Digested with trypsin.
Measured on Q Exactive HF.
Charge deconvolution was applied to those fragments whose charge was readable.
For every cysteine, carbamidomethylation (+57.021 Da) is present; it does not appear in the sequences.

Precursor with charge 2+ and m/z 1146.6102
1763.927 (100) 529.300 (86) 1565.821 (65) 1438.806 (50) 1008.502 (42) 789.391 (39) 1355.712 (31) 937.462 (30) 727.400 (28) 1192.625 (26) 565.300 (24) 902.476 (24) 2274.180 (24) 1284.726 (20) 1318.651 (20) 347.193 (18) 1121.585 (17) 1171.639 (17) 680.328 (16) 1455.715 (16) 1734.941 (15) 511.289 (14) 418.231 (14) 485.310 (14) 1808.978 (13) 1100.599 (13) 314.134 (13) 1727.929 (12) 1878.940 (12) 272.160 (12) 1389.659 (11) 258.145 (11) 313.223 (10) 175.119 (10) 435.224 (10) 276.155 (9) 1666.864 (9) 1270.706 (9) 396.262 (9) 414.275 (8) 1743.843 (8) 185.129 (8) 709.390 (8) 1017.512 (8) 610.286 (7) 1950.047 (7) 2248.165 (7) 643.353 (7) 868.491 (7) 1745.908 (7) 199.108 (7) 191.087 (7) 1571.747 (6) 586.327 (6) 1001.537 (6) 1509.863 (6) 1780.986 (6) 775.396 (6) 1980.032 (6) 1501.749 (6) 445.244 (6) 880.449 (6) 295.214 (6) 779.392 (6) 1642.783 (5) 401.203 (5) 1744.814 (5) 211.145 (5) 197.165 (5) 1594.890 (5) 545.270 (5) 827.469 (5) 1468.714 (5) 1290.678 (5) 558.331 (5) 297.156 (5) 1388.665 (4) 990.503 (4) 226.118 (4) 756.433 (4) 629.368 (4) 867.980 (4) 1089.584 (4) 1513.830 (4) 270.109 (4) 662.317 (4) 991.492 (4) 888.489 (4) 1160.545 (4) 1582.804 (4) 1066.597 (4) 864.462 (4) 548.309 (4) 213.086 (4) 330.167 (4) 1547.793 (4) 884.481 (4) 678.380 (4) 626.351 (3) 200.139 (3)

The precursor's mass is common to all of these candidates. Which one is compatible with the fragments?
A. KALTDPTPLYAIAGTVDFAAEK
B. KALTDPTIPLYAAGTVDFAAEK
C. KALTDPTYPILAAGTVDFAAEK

A: KALTDPTPLYAIAGTVDFAAEK.

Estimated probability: 0.99
Identified fragments: 185.129 = internal AL, 199.108 = internal PT, 200.139 = b2, 211.145 = internal PL, 213.086 = internal DP, 258.145 = y2-18, 276.155 = y2, 295.214 = b3-18, 313.223 = b3, 314.134 = internal TDP, 330.167 = y3-17, 347.193 = y3, 396.262 = b4-18, 401.203 = y4-17, 414.275 = b4, 418.231 = y4, 445.244 = internal PLYA, 511.289 = b5-18, 529.300 = b5, 558.331 = internal PLYAI, 565.300 = y5, 586.327 = b11^2, 626.351 = b6, 629.368 = internal PLYAIA, 662.317 = y6-18, 678.380 = b13^2, 680.328 = y6, 709.390 = b7-18, 727.400 = b7, 779.392 = y7, 864.462 = b17^2, 880.449 = y8, 937.462 = y9, 990.503 = y19^2, 1008.502 = y10, 1100.599 = b10, 1121.585 = y11, 1171.639 = b11, 1192.625 = y12, 1284.726 = b12, 1513.830 = b15, 1547.793 = y15-18, 1565.821 = y15, 1594.890 = b16-18, 1666.864 = y16, 1727.929 = b17, 1745.908 = y17-18, 1763.927 = y17, 1878.940 = y18